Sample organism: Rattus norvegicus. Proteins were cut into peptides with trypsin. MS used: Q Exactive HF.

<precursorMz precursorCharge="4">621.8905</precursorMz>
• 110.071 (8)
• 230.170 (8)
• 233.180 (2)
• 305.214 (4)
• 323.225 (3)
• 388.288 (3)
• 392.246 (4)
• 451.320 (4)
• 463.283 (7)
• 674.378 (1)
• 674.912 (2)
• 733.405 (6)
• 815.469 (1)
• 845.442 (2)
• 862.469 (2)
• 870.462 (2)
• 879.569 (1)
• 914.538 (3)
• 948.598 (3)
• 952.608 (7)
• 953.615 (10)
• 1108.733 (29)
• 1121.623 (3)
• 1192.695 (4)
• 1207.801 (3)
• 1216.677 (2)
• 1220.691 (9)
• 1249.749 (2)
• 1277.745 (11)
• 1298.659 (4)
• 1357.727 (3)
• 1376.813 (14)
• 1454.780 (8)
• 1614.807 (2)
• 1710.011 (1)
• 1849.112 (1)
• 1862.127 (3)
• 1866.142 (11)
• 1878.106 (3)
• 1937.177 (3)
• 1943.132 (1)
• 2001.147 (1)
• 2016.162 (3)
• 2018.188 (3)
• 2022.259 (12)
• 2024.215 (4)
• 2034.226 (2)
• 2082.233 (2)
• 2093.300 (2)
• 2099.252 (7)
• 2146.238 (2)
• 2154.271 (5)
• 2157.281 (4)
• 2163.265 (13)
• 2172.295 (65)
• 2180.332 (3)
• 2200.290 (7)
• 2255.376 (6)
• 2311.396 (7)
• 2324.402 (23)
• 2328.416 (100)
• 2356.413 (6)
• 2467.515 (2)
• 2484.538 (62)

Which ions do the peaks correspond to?
- 451.320: y(1) +K[TMTpro]
- 1108.733: y(4) +PQK[TMTpro]
- 1207.801: y(5) +V
- 2022.259: y(11)
- 2093.300: y(12) +A
- 392.246: b(1) +[TMTpro]-S
- 463.283: b(2) +A
- 674.378: b(5) +PGG
- 845.442: b(7) +GN
- 1277.745: b(8) +K[TMTpro]
- 1376.813: b(9) +V
- 2034.226: b(12) +PQK[TMTpro]
- 1249.749: a(8)
- 2484.538: parent
- 305.214: cleaved tag

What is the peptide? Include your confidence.
[TMTpro]-SAPGGGNK[TMTpro]VPQK[TMTpro]K[TMTpro]
Certainty: very high, 99%
Runners-up: n/a

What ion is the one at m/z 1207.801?
Ion y(5) is the peak at m/z 1207.801: the last 5 residues (VPQKK), charge 1+.